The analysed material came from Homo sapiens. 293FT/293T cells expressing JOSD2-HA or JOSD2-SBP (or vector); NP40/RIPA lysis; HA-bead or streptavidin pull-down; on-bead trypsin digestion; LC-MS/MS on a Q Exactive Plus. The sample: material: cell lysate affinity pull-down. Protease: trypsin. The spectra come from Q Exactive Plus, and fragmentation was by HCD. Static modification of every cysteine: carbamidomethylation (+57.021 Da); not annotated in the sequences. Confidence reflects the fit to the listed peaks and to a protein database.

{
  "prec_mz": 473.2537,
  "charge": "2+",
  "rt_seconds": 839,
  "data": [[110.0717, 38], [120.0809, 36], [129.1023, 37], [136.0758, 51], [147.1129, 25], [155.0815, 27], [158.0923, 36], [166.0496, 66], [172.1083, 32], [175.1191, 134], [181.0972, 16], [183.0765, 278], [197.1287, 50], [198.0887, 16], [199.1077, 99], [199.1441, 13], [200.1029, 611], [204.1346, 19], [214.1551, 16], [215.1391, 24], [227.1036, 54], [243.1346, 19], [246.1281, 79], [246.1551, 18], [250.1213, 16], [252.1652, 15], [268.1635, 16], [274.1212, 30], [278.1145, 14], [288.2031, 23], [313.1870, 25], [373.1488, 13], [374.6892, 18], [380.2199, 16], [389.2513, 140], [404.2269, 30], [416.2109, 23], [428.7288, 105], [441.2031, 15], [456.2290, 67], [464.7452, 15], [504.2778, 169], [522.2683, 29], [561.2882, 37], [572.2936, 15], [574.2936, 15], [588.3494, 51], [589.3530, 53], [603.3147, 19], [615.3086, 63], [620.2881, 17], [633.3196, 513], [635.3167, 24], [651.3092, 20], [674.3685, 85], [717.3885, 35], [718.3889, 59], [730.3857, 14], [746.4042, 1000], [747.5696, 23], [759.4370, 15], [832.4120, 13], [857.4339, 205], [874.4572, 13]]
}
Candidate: AQIEDTLR (0.99)
PTMs: none; Formula: C39H68N12O15; Calculated monoisotopic mass: 944.4927 Da; Precursor mass error: +0.1 ppm; Backbone bonds with an ion: 7 of 7; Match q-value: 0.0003; Protein's organism: Homo sapiens; Order not fixed by the main ion series: none
Annotation: 175.12: y(1), 288.20: y(2), 389.25: y(3), 504.28: y(4), 633.32: y(5), 746.40: y(6), 874.46: y(7), 200.10: b(2), 313.19: b(3), 158.09: y(1)-NH3, 615.31: y(5)-H2O, 857.43: y(7)-NH3, 428.73: y(7)-H2O 2+, 183.08: b(2)-NH3, 172.11: a(2), 464.75: parent-NH3 2+, 197.13: internal-TL-H2O, 215.14: internal-TL, 243.13: internal-IE